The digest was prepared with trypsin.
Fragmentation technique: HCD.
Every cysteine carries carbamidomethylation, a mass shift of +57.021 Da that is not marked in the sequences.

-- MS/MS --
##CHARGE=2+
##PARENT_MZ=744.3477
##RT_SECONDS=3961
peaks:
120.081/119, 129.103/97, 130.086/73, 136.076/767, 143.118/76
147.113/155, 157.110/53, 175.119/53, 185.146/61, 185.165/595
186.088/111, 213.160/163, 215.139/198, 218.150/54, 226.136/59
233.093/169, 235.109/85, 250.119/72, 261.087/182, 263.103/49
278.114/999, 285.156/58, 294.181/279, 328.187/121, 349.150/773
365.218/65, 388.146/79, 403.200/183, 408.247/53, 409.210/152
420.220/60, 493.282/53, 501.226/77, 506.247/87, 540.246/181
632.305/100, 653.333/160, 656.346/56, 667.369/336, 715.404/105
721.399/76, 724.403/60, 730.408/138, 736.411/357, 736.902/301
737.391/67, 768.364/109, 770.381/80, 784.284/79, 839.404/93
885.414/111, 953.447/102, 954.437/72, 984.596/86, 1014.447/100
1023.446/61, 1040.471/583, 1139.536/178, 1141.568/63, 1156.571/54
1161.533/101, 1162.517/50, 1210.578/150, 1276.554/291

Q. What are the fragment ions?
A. [(147.11, "y1"), (294.18, "y2"), (409.21, "y3"), (540.25, "y4"), (653.33, "y5"), (768.36, "y6"), (839.40, "y7"), (953.45, "y8"), (1040.47, "y9"), (1139.54, "y10"), (1210.58, "y11"), (278.11, "b2"), (349.15, "b3"), (129.10, "y1-H2O"), (130.09, "y1-NH3"), (1023.45, "y9-NH3"), (261.09, "b2-NH3"), (250.12, "a2"), (186.09, "int. NA"), (235.11, "int. DF-CO"), (263.10, "int. DF"), (285.16, "int. NAV"), (388.15, "int. SNAD"), (120.08, "F immonium"), (136.08, "Y immonium")]

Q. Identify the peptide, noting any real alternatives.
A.
  YNAVSNADLMDFK | near certain, 99%